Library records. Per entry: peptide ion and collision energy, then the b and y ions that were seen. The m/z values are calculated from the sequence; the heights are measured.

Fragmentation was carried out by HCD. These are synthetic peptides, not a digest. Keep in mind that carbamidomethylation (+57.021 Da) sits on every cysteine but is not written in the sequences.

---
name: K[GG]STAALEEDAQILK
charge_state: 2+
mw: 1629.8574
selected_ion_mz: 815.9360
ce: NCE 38
mz_array: [147.113, 260.197, 330.177, 373.281, 431.225, 501.340, 572.377, 573.299, 687.404, 815.426, 816.446, 1058.573, 1200.647]
intensity_array: [94, 73, 38, 50, 28, 29, 48, 52, 38, 99, 100, 57, 32]
assignment: ["y1+", "y2+", "b2+", "y3+", "b3+", "y4+", "y5+", "b5+", "y6+", "b7+", "y7+", "y9+", "y11+"]

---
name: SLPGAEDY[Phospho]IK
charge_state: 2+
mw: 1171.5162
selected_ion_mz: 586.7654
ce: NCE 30
mz_array: [147.113, 201.123, 486.707, 503.227, 618.253, 747.296, 818.333, 875.355, 972.407]
intensity_array: [4, 4, 100, 4, 4, 3, 5, 15, 16]
assignment: ["y1+", "b2+", "y8++", "y3+", "y4+", "y5+", "y6+", "y7+", "y8+"]

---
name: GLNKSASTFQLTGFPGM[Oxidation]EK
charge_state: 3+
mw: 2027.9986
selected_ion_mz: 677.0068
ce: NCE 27
mz_array: [147.113, 171.113, 285.156, 289.136, 362.670, 413.251, 423.191, 441.705, 453.738, 480.212, 517.767, 562.276, 571.320, 574.309, 577.265, 624.833, 653.344, 658.352, 724.333, 726.878, 759.400, 781.355, 872.932, 877.433, 882.403, 906.468, 995.487, 1034.526, 1123.545, 1147.611, 1305.680]
intensity_array: [3, 7, 3, 8, 3, 3, 2, 4, 6, 4, 17, 3, 9, 11, 100, 11, 2, 7, 22, 1, 26, 73, 1, 1, 71, 18, 26, 29, 4, 4, 2]
assignment: ["y1+", "b2+", "b3+", "y5++", "y6++", "b4+", "y3+", "y8++", "b9++", "y4+", "b10++", "y10++", "b6+", "b11++", "y5+", "b12++", "b13++", "b7+", "y6+", "b14++", "b8+", "y7+", "y16++", "b17++", "y8+", "b9+", "y9+", "b10+", "y10+", "b11+", "b13+"]